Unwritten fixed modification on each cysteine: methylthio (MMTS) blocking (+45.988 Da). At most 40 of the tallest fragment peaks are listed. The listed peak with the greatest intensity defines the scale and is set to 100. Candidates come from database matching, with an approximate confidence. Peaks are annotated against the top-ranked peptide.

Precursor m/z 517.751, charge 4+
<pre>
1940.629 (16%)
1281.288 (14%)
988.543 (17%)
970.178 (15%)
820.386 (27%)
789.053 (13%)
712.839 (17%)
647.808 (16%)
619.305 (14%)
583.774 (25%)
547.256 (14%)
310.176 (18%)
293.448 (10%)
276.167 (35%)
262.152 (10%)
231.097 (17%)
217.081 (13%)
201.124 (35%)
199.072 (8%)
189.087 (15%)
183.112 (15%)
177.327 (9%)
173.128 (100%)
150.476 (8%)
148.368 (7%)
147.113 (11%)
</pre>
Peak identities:
147.113,y1
310.176,y2
583.774,y9^2
820.386,y13^2
547.256,y13^3
201.124,b2
183.112,b2-H2O
173.128,a2
189.087,internal SE-CO
199.072,internal SE-H2O
217.081,internal SE
Likeliest peptide: SLEVSEEKANQREEEYK
Confidence in the match: 0.90
Next best: -
Molecular formula: C86H138N24O35
Calculated mass: 2066.9756 Da
Share of listed intensity explained: 56%
Protein's organism: Diaphorina citri
Observed mass: 2066.975 Da

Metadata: The sample analysed here came from Diaphorina citri. Cleavage enzyme: trypsin. The mass spectrometer was Q Exactive.